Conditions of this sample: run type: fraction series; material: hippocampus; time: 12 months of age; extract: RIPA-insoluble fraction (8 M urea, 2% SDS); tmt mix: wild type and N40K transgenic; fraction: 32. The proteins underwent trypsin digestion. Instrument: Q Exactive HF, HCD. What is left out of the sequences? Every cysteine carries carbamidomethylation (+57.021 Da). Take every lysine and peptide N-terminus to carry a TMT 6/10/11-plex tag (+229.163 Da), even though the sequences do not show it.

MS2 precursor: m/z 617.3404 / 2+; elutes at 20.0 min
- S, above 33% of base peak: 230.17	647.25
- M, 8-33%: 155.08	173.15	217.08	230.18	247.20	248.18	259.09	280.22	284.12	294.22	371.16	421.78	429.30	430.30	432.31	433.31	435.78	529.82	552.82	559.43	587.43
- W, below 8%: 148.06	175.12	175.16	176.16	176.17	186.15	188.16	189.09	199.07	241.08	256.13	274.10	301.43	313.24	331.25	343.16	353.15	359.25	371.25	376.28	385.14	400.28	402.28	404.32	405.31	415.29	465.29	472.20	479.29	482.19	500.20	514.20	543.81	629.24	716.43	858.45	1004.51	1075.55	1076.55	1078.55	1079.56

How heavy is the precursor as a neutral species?
Take the m/z, subtract 1.00728, multiply what remains by 2, and you get 1232.666 Da.

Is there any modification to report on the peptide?
No, there is none to report.

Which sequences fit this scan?
1. KPGESEE (prob. 0.95)

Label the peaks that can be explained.
- 148.06: y1
- 647.25: y6
- 587.43: b1
- 435.78: b4++
- 479.29: b5++
- 543.81: b6++
- 259.09: y2-H2O
- 629.24: y6-H2O
- 559.43: a1
- 230.17: tag ion

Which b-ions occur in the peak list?
b1, b4, b5 and b6.

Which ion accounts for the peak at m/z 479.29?
The peak at m/z 479.29 belongs to b5++, i.e. the first 5 residues (KPGES), charge 2+.

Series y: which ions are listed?
y1 and y6.